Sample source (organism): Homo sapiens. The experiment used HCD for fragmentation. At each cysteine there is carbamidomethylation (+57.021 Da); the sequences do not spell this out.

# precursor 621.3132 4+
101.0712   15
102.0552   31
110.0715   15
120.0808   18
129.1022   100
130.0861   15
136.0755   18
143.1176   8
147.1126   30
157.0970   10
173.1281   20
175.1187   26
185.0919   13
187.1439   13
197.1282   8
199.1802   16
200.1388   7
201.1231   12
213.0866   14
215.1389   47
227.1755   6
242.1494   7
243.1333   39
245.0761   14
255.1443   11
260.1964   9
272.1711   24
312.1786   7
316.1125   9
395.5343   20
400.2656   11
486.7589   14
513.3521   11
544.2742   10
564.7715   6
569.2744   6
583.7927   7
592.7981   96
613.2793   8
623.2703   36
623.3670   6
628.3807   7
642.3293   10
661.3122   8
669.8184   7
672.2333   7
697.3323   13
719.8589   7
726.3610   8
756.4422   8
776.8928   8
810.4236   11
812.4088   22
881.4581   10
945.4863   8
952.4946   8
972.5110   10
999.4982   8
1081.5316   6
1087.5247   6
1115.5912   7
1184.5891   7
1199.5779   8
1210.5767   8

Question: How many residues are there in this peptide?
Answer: Peptide length = 22 residues.

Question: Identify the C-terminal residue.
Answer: That is arginine (R).

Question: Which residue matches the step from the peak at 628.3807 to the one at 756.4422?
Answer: The distance between the peaks is 128.0615, which fits the residue mass of glutamine (Q), 128.0586.

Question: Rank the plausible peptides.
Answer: {"LLKGDVEEDEAVPDSEQDIKPR": "near certain, 99%"}

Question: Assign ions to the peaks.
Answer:
mz,ion
175.12,y1
272.17,y2
400.27,y3
513.35,y4
628.38,y5
756.44,y6
972.51,y8
486.76,y8^2+
544.27,y9^2+
1184.59,y10
592.80,y10^2+
395.53,y10^3+
642.33,y11^2+
227.18,b2
999.50,b9
564.77,b10^2+
1199.58,b11
255.14,y2-NH3
583.79,y10-H2O^2+
199.18,a2
316.11,internal DEA
101.07,Q immonium
102.06,E immonium

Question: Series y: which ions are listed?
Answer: y1, y2, y3, y4, y5, y6, y8, y9, y10 and y11.